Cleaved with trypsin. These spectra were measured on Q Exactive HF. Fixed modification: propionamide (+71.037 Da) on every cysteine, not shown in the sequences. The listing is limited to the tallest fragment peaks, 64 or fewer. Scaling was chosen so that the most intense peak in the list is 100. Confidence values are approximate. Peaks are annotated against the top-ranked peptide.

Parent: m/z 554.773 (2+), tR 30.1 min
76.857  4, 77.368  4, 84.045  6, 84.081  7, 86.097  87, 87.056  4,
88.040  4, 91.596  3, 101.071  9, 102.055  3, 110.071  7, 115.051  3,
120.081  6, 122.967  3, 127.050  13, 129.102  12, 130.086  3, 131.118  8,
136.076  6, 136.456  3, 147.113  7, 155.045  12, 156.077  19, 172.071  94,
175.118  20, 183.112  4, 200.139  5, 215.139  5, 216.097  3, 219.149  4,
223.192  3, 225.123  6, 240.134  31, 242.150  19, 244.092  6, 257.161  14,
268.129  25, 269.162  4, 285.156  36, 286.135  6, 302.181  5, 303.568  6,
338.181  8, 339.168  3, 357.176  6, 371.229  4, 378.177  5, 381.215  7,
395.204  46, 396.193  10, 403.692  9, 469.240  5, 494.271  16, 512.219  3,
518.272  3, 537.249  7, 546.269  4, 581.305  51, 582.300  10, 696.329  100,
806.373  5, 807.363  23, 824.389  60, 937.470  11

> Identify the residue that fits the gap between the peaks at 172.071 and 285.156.
The spacing of 113.085 matches leucine or isoleucine (L/I), whose residue mass is 113.084.

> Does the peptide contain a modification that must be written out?
No, none.

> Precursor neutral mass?
Multiplying (m/z − 1.00728) by 2 gives a neutral mass of 1107.531 Da.

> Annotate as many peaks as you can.
Q-NH3 immonium 84.045; L/I immonium 86.097; N immonium 87.056; D immonium 88.040; Q immonium 101.071; Y immonium 136.076; b2-NH3 155.045; b2 172.071; y1 175.118; internal QD-CO 216.097; internal LQ 242.150; internal QD 244.092; a3 257.161; b3-NH3 268.129; b3 285.156; y2 338.181; internal LQD 357.176; y3-NH3 378.177; y3 395.204; y7-H2O++ 403.692; y8++ 469.240; y4 494.271; y5 581.305; y6 696.329; y7-H2O 806.373; y7-NH3 807.363; y7 824.389; y8 937.470

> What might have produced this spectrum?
{"GNLQDSVGYR": 0.99}

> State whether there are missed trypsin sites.
None present.

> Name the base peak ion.
The ion at m/z 696.329 is y6, corresponding to the last 6 residues (DSVGYR), charge 1+.

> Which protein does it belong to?
Microsomal triglyceride transfer protein large subunit (MTTP, P55156), residues 42 to 51 (not unique: other genes encoding it, 1).

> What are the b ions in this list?
b2 and b3.